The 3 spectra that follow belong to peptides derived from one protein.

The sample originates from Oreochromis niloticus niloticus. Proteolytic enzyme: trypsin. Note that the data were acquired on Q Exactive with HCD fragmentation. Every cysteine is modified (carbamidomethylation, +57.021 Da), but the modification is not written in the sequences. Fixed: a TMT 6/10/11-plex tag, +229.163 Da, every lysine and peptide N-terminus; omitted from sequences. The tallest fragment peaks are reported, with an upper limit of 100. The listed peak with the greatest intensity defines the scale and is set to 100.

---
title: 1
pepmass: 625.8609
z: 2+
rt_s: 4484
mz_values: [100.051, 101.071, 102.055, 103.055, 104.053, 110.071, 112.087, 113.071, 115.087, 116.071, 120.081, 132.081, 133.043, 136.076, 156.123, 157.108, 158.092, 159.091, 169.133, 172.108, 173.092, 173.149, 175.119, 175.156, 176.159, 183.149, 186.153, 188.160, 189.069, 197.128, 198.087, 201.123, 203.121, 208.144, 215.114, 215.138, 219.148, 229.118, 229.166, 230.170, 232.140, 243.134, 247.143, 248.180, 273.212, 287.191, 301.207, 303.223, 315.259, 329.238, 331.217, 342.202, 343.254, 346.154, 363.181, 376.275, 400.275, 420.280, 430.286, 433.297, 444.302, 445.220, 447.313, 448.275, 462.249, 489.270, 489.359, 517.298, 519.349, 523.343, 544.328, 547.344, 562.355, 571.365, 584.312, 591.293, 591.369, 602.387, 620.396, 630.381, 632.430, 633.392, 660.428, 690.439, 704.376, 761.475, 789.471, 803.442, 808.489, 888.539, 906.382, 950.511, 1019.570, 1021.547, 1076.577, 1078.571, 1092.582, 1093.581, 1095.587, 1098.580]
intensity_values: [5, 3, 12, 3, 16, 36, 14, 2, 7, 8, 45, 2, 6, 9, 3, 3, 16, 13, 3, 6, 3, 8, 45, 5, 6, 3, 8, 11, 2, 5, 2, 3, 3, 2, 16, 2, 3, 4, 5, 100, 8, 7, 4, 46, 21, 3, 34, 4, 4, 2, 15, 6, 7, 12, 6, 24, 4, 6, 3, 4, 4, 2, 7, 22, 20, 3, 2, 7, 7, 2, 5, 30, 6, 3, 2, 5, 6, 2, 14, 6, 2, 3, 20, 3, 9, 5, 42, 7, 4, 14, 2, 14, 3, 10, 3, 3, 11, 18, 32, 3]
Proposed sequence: AFVLEVMGR
Est. probability: 0.99
Peak assignments: 102.055 is imm(E), 104.053 is imm(M), 112.087 is imm(R-NH3), 120.081 is imm(F), 157.108 is y1-H2O, 158.092 is y1-NH3, 175.119 is y1, 189.069 is int MG, 201.123 is int EV-CO, 215.114 is y2-NH3, 215.138 is int LE-CO, 219.148 is int FV-CO, 229.118 is int EV, 230.170 is whole tag, 232.140 is y2, 243.134 is int LE, 247.143 is int FV, 273.212 is a1, 301.207 is b1, 342.202 is int VLE, 346.154 is y3-NH3, 363.181 is y3, 420.280 is a2, 445.220 is y4-NH3, 448.275 is b2, 462.249 is y4, 489.270 is int FVLE, 519.349 is a3, 547.344 is b3, 591.293 is y5, 632.430 is a4, 660.428 is b4, 704.376 is y6, 761.475 is a5, 789.471 is b5, 803.442 is y7, 888.539 is b6, 950.511 is y8, 1019.570 is b7

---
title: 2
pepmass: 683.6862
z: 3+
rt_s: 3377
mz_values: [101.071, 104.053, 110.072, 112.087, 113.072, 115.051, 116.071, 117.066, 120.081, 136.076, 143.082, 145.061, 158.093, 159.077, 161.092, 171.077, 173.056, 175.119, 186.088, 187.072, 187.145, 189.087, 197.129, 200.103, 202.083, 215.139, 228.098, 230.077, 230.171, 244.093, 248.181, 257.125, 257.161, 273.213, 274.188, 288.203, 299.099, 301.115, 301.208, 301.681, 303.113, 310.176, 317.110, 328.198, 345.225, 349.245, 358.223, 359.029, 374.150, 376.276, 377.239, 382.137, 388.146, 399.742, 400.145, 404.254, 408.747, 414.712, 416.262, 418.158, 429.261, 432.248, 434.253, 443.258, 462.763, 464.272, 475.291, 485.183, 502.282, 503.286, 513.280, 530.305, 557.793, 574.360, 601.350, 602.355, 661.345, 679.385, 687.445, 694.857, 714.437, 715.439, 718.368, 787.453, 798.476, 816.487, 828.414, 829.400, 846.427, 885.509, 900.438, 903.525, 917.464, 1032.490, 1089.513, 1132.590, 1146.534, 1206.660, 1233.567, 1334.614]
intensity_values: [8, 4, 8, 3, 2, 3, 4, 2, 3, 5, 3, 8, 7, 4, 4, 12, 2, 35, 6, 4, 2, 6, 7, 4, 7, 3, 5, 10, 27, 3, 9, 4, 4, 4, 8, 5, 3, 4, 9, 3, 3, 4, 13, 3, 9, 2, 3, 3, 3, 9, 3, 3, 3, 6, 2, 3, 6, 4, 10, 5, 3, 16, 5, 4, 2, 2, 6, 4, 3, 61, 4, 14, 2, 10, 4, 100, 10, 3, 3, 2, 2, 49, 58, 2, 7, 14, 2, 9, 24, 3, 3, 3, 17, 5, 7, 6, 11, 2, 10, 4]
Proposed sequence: AMAVLTSGGDAQGMNAAVR
Est. probability: 0.99
Peak assignments: 101.071 is imm(Q), 104.053 is imm(M), 112.087 is imm(R-NH3), 115.051 is int GG, 117.066 is int SG-CO, 143.082 is int AA, 145.061 is int SG, 158.093 is y1-NH3, 159.077 is int DA-CO, 161.092 is int TS-CO, 171.077 is int TS-H2O, 173.056 is int GD, 175.119 is y1, 186.088 is int QG, 187.072 is int DA, 187.145 is int LT-CO, 189.087 is int TS, 197.129 is int LT-H2O, 200.103 is int AQ, 202.083 is int SGG, 215.139 is int LT, 230.077 is int GGD, 230.171 is whole tag, 244.093 is int GDA, 257.125 is int AQG, 257.161 is y2-NH3, 273.213 is a1, 274.188 is y2, 301.115 is int GGDA, 301.208 is b1, 303.113 is int GMN, 317.110 is int SGGD, 328.198 is y3-NH3, 345.225 is y3, 374.150 is int GMNA, 404.254 is a2, 416.262 is y4, 432.248 is b2, 475.291 is a3, 503.286 is b3, 513.280 is y5-NH3, 530.305 is y5, 574.360 is a4, 602.355 is b4, 661.345 is y6, 687.445 is a5, 715.439 is b5, 718.368 is y7, 798.476 is b6-H2O, 816.487 is b6, 829.400 is y8-NH3, 846.427 is y8, 885.509 is b7-H2O, 900.438 is y9-NH3, 903.525 is b7, 917.464 is y9, 1032.490 is y10, 1089.513 is y11, 1132.590 is b10, 1146.534 is y12, 1233.567 is y13, 1334.614 is y14

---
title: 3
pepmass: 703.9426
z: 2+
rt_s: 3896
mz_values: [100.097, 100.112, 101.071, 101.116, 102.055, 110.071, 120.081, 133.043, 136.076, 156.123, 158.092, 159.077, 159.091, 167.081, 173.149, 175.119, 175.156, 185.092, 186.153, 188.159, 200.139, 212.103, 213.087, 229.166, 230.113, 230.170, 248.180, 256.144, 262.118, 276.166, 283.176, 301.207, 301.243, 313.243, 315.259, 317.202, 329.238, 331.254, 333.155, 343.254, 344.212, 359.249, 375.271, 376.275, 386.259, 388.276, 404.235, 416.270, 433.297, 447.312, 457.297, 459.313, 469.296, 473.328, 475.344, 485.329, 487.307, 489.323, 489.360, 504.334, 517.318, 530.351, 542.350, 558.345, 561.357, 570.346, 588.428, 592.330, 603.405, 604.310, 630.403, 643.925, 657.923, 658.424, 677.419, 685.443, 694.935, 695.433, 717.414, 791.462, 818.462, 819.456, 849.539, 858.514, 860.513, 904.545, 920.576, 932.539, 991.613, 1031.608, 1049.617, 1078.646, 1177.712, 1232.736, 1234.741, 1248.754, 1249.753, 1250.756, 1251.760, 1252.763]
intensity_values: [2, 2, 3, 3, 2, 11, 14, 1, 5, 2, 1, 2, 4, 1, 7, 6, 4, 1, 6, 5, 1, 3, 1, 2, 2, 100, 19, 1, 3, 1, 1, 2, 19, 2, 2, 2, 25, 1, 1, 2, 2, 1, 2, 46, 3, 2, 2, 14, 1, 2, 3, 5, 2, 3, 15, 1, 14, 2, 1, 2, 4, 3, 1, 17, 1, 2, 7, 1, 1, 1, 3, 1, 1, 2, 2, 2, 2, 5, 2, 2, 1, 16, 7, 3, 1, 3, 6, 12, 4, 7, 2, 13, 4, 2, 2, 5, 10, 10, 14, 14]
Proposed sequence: VSAAFNLVK
Est. probability: 0.99
Peak assignments: 120.081 is imm(F), 159.077 is int SA, 212.103 is int SAA-H2O, 230.113 is int SAA, 230.170 is whole tag, 262.118 is int FN, 301.243 is a1, 329.238 is b1, 333.155 is int AFN, 359.249 is y1-NH3, 376.275 is y1, 388.276 is a2, 416.270 is b2, 459.313 is a3, 469.296 is b3-H2O, 475.344 is y2, 487.307 is b3, 530.351 is a4, 558.345 is b4, 588.428 is y3, 685.443 is y4-NH3, 694.935 is prec-H2O^2, 695.433 is prec-NH3^2, 791.462 is a6, 819.456 is b6, 849.539 is y5, 904.545 is a7, 920.576 is y6, 932.539 is b7, 991.613 is y7, 1031.608 is b8, 1078.646 is y8

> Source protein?
ATP-dependent 6-phosphofructokinase (PFKL, A0A669CFD0).

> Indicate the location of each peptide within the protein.
AMAVLTSGGDAQGMNAAVR (17-35), VSAAFNLVK (99-107), AFVLEVMGR (200-208).

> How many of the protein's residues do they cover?
5% of the protein: 37 of 799 residues.